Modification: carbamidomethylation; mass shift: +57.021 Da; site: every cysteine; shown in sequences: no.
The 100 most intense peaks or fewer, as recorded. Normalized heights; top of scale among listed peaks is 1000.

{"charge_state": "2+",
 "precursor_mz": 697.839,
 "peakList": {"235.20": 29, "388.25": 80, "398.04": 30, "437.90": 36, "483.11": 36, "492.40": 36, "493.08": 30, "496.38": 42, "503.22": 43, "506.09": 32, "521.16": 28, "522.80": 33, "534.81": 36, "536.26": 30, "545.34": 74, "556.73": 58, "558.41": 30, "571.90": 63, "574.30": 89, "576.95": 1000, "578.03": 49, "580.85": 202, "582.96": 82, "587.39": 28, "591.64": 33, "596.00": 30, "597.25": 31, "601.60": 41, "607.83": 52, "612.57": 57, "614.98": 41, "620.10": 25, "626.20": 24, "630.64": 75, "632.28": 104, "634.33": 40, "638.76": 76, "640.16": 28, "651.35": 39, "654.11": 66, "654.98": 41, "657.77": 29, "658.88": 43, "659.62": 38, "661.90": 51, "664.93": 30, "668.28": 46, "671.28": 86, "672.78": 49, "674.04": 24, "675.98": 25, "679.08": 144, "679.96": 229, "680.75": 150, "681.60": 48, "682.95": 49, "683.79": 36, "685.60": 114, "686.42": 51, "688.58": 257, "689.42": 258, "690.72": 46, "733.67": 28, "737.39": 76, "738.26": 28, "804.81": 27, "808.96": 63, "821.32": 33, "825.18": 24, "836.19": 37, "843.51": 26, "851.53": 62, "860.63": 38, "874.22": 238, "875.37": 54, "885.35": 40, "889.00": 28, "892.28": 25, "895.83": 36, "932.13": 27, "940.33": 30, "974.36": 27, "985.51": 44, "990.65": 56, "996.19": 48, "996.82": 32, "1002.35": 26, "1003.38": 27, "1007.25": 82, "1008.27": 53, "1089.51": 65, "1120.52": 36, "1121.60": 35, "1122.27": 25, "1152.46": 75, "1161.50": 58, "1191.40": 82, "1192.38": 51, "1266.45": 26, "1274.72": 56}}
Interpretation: SFASQHYADLAGK
Confidence: 99%
Lower-ranked matches: n/a
Formula: C62H91N17O20
Explained intensity: 16%
Bond coverage: 9 of 12
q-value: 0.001
Taxon: Ceratopteris richardii
Neutral mass: 1393.663 Da
Fragment ions:
- 235.20: b2
- 388.25: y4
- 521.16: b5
- 574.30: y6
- 580.85: y11^2
- 688.58: p-H2O^2
- 737.39: y7
- 738.26: y7 M+1
- 821.32: b7
- 892.28: b8
- 1089.51: y10
- 1120.52: b10
- 1191.40: b11
- 1192.38: b11 M+1

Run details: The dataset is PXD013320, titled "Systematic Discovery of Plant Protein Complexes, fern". Taxonomy: Ceratopteris richardii. Recorded for this sample: run type: fraction series; material: frond extract; extract: native extract, size exclusion chromatography. Protease: trypsin. Which instrument? Orbitrap Fusion. Low-resolution MS/MS; allow 0.5 m/z on fragment masses.